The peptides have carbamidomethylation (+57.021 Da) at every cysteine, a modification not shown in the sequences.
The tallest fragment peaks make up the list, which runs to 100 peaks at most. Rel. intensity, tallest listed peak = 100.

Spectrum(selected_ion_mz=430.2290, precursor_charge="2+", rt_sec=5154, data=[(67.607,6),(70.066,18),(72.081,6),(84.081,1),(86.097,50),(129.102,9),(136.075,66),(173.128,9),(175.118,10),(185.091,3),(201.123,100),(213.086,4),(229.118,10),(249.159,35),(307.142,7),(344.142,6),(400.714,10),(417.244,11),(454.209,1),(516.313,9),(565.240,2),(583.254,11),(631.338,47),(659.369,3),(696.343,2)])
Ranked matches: {"DIDVIER": "90%"}
Modified residues: none
Formula: C36H62N10O14
Calculated mass: 858.4447 Da
Precursor error: -1.5 ppm
Explained intensity: 57%
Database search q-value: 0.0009
From protein: Gamma-glutamylputrescine oxidase (puuB, Q88K44)
Location: 82-88
Species: Pseudomonas putida
Precursor neutral mass: 858.443 Da
Residues the ladder does not order: D1-I2, I5-E6
What each peak is: {"72.081": "V immonium", "86.097": "L/I immonium", "175.118": "y1", "201.123": "a2", "229.118": "b2", "344.142": "b3", "417.244": "y3", "516.313": "y4", "631.338": "y5"}

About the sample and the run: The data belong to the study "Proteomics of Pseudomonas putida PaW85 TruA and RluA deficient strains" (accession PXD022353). The sample derives from Pseudomonas putida KT2440. Proteins were cut into peptides with trypsin. Acquired on LTQ Orbitrap XL.